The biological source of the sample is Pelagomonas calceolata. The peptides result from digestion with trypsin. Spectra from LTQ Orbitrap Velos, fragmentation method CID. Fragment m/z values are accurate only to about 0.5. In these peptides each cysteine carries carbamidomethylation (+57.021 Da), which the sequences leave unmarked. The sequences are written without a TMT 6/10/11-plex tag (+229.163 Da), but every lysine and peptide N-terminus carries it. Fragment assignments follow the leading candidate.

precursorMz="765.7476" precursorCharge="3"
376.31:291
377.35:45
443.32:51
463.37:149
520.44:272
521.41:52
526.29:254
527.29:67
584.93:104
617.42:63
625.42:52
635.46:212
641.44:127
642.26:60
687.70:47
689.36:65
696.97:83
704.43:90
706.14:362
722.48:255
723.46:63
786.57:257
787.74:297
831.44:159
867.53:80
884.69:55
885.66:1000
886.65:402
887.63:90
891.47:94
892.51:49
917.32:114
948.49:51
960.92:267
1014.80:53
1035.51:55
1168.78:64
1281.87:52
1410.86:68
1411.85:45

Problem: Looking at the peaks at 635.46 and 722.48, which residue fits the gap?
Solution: The gap equals 87.02 and corresponds to serine (S), which has a residue mass of 87.03.

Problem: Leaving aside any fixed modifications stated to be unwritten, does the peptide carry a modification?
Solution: None to report.

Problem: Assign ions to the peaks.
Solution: y1 +K = 376.31, y2 +S = 463.37, y3 +G = 520.44, y4 +D = 635.46, y5 +S = 722.48, y15++ = 948.49, b5 = 786.57, b6 +V = 885.66, b9 +PDA = 1168.78, b9++ = 584.93, b10 +L = 1281.87, b10++ = 641.44, b12++ +EY = 787.74, b13++ +S = 831.44, b15++ +DG = 917.32, b16++ +S = 960.92, y4-H2O = 617.42, y5-H2O = 704.43, b11-H2O++ or y11-H2O++ = 696.97, y11++ or b11++ = 706.14, y6-H2O or b6-H2O = 867.53, y1 13C = 377.35, y3 13C = 521.41, y5 13C = 723.46, b6 13C = 886.65

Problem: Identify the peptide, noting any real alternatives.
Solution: LGWTVVPDALEYSDGSK [confident, 99%]

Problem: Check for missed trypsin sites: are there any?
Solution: Missed cleavages: none.

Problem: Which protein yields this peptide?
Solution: Aminotransferase class I/classII large domain-containing protein (PECAL_4P15260, A0A8J2SWJ6), residues 273 to 289.